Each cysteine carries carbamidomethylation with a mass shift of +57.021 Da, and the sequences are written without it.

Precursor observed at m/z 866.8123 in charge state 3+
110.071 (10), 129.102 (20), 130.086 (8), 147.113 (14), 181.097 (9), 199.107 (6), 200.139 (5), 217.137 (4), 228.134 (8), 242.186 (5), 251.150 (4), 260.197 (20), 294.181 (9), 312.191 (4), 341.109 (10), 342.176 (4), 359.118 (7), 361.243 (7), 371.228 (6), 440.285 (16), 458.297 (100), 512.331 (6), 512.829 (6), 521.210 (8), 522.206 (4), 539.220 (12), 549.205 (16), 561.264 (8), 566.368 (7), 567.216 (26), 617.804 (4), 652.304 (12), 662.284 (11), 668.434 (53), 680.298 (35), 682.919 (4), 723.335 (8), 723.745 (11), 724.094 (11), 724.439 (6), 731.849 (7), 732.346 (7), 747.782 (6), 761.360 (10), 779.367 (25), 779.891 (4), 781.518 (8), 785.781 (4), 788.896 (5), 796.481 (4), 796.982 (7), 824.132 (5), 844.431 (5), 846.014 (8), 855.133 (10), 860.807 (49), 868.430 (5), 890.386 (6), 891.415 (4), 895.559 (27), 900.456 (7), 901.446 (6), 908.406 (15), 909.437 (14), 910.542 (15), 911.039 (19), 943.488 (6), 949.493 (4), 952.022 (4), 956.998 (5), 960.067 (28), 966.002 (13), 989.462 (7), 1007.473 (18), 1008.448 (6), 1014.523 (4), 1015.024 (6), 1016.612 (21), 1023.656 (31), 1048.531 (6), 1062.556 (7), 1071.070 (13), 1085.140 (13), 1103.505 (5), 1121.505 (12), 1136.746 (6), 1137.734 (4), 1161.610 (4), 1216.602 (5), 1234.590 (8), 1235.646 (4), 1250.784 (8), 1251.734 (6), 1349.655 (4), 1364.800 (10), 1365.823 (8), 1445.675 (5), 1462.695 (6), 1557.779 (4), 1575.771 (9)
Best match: ENDAHLVEVNLNNIKNIPIPTLK
Estimated confidence: confident
Chemical formula: C115H192N32O36
Theoretical neutral mass: 2597.4177 Da
Marked peaks: 147.113 is y1; 260.197 is y2; 361.243 is y3; 458.297 is y4; 668.434 is y6; 781.518 is y7; 895.559 is y8; 1023.656 is y9; 512.331 is y9^2; 1136.746 is y10; 1250.784 is y11; 682.919 is y12^2; 796.481 is y14^2; 846.014 is y15^2; 910.542 is y16^2; 960.067 is y17^2; 1016.612 is y18^2; 1085.140 is y19^2; 785.781 is y21^3; 359.118 is b3; 567.216 is b5; 680.298 is b6; 779.367 is b7; 908.406 is b8; 1007.473 is b9; 561.264 is b10^2; 1234.590 is b11; 617.804 is b11^2; 1462.695 is b13; 731.849 is b13^2; 1575.771 is b14; 966.002 is b17^2; 1014.523 is b18^2; 1071.070 is b19^2; 129.102 is y1-H2O; 130.086 is y1-NH3; 242.186 is y2-H2O; 440.285 is y4-H2O; 341.109 is b3-H2O; 549.205 is b5-H2O; 662.284 is b6-H2O; 761.360 is b7-H2O; 989.462 is b9-H2O; 1103.505 is b10-H2O; 1216.602 is b11-H2O; 1445.675 is b13-NH3; 723.335 is b13-NH3^2; 1557.779 is b14-H2O; 900.456 is b16-H2O^2; 956.998 is b17-H2O^2; 1062.556 is b19-NH3^2; 1161.610 is b21-NH3^2; 539.220 is a5; 652.304 is a6; 860.807 is precursor-H2O^3; 181.097 is PT-H2O internal; 199.107 is PT internal; 200.139 is NL-CO internal; 228.134 is NL internal; 251.150 is HL internal; 294.181 is IPT-H2O internal; 312.191 is IPT internal; 342.176 is NLN internal; 110.071 is imm H; 512.829 is y9^2 iso1; 732.346 is b13^2 iso1; 796.982 is y14^2 iso1; 911.039 is y16^2 iso1; 1015.024 is b18^2 iso1

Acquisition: Source species: Homo sapiens. Proteins were subjected to digestion with trypsin. Fragmented by HCD.